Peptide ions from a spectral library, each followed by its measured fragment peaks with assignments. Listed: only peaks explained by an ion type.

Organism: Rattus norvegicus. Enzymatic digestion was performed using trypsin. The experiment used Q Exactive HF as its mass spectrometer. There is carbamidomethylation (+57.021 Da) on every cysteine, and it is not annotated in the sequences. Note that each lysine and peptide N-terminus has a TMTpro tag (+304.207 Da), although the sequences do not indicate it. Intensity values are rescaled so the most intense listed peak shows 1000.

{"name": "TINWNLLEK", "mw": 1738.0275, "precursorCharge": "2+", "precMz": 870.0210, "mz_array": [305.214,406.262,451.320,491.351,519.346,580.363,633.389,693.447,791.474,806.531,819.469,861.009,861.508,905.518,920.574,933.510,1018.600,1046.596,1106.654,1159.680,1220.698,1288.723,1333.781,1739.037], "intensity_array": [178,233,361,39,129,222,243,210,112,149,150,73,108,42,171,334,66,288,126,177,124,161,66,1000], "ann": ["tag ion","b1","y1","a2","b2","y2","b3","y3","a4","y4","b4","precursor-H2O 2+","precursor-NH3 2+","a5","y5","b5","a6","b6","y6","b7","y7","b8","y8","precursor"]}
Chance of being right: 0.99

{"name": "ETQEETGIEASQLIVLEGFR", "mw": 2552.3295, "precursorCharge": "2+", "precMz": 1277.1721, "mz_array": [175.119,305.214,379.209,406.262,434.257,508.251,535.305,621.335,635.368,663.364,720.404,764.411,792.405,833.488,893.452,921.448,946.572,1022.496,1074.630,1079.518,1161.663,1164.609,1192.602,1232.700,1321.644,1361.743,1392.682,1474.829,1531.848,1607.773,1632.895,1720.855,1743.924,1761.938,1833.938,1890.982,1933.010], "intensity_array": [333,173,684,187,975,231,447,489,129,445,599,167,676,355,142,783,318,474,182,534,445,123,769,907,488,1000,293,247,906,154,981,438,119,611,223,433,126], "ann": ["y1","tag ion","y3","a1","b1","y4","b2","y5","a3","b3","y6","a4","b4","y7","a5","b5","y8","b6","y9","b7","y10","a8","b8","y11","b9","y12","b10","y13","y14","b12","y15","b13","y16-H2O","y16","b14","y17","b15"]}
Chance of being right: 0.99

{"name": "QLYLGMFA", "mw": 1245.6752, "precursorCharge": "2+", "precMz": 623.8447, "mz_array": [120.081,136.076,161.074,171.113,189.069,237.123,251.121,279.116,305.214,334.176,405.278,433.273,518.363,546.357,681.425,709.420,794.510,822.504,851.530,862.499,879.525,982.571,1010.567], "intensity_array": [1000,251,20,14,15,279,56,18,28,19,38,281,57,503,110,632,35,223,13,11,879,69,104], "ann": ["immonium F","immonium Y","GM-CO internal","LG internal","GM internal","y2","MF-CO internal","MF internal","tag ion","YLG internal","a1","b1","a2","b2","a3","b3","a4","b4","a5","b5-NH3","b5","a6","b6"]}
Chance of being right: 0.99

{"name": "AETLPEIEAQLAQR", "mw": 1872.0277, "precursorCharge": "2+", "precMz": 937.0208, "mz_array": [175.119,227.102,286.151,305.214,348.257,374.214,376.251,469.229,477.299,487.298,505.294,578.346,588.330,606.342,668.325,686.394,691.431,701.416,719.426,815.436,928.521,945.521,1058.602,1137.591,1154.616,1187.647,1258.687,1267.701,1368.748,1386.745,1497.791,1873.033], "intensity_array": [44,15,12,26,25,13,66,18,12,12,61,14,14,109,16,90,35,28,160,23,91,52,29,15,319,36,23,59,95,15,77,1000], "ann": ["y1","PE internal","y2-NH3","tag ion","a1","y3","b1","PEIE internal","a2","y4","b2","a3","b3-H2O","b3","PEIEAQ internal","y6","a4","b4-H2O","b4","y7","y8","b6","b7","y10-NH3","y10","b8","b9","y11","y12","b10","y13","precursor"]}
Chance of being right: 0.99

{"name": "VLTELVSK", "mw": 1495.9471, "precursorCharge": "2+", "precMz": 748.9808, "mz_array": [305.215,376.288,404.283,451.320,538.352,618.414,637.421,860.542,879.550,959.610,980.596,1046.645,1093.680,1496.955], "intensity_array": [117,31,107,192,96,29,48,92,30,80,49,22,73,1000], "ann": ["tag ion","a1","b1","y1","y2","b3","y3","b5","y5","b6","y6","b7","y7","precursor"]}
Chance of being right: 0.99

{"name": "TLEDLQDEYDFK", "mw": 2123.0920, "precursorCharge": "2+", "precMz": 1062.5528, "mz_array": [136.076,214.155,242.150,305.214,378.267,406.262,451.320,491.351,519.346,598.388,620.394,648.389,713.415,763.416,976.563,987.510,1004.560,1005.521,1053.548,1120.547,1220.635,1248.623,1361.692,1383.698,1411.692,1476.718,1508.706,1526.719,1605.760,1645.789,1673.785,1718.841], "intensity_array": [55,49,52,250,68,351,507,48,219,865,54,301,329,1000,52,93,269,421,196,292,50,509,335,53,175,178,49,625,100,45,133,124], "ann": ["immonium Y","LQ-CO internal","LQ internal","tag ion","a1","b1","y1","a2","b2","y2","a3","b3","y3","b4","a6","y5-H2O","b6","y5","precursor-H2O 2+","y6","a8","b8","y8","a9","b9","y9","b10-H2O","b10","y10","a11","b11","y11"]}
Chance of being right: 0.99